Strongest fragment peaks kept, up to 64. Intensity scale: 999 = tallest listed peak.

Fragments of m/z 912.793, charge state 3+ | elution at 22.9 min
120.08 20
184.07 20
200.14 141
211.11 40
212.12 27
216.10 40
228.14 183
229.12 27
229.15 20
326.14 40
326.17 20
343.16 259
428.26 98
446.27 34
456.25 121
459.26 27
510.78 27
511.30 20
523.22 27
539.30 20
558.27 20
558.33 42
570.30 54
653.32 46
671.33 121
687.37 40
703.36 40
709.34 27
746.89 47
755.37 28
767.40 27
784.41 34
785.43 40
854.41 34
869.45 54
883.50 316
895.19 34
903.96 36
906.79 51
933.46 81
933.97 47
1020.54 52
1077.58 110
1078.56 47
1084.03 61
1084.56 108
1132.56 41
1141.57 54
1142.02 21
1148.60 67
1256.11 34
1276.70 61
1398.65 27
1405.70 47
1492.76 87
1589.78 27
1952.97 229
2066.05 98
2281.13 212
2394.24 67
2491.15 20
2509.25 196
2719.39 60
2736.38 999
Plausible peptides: {"NLDINTLSEMLSEQAGHPVEVGNIR": "confident, 99%"}
PTMs: none; Elemental formula: C115H190N34O41S; Observed mass: 2735.357 Da; Order not fixed by the main ion series: N1-L2, E9-L11, P18-V19, G22-R25
Fragment ions: 459.26 [y4], 558.33 [y5], 687.37 [y6], 883.50 [y8], 510.78 [y9²⁺], 1077.58 [y10], 539.30 [y10²⁺], 1148.60 [y11], 1276.70 [y12], 1405.70 [y13], 703.36 [y13²⁺], 1492.76 [y14], 746.89 [y14²⁺], 933.46 [y17²⁺], 1952.97 [y18], 2066.05 [y19], 1084.03 [y20²⁺], 2281.13 [y21], 2394.24 [y22], 2509.25 [y23], 228.14 [b2], 343.16 [b3], 456.25 [b4], 671.33 [b6], 784.41 [b7], 1132.56 [y21-NH3²⁺], 211.11 [b2-NH3], 326.14 [b3-NH3], 653.32 [b6-H2O], 767.40 [b7-NH3], 854.41 [b8-NH3], 200.14 [a2], 906.79 [parent-H2O³⁺], 2736.38 [parent], 216.10 [int NT], 326.17 [int PVE]

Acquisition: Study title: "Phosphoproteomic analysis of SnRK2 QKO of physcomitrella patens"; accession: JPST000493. Experimental condition: organism: Physcomitrella patens. Proteolysis was carried out with trypsin. The measurements were made on TripleTOF 5600.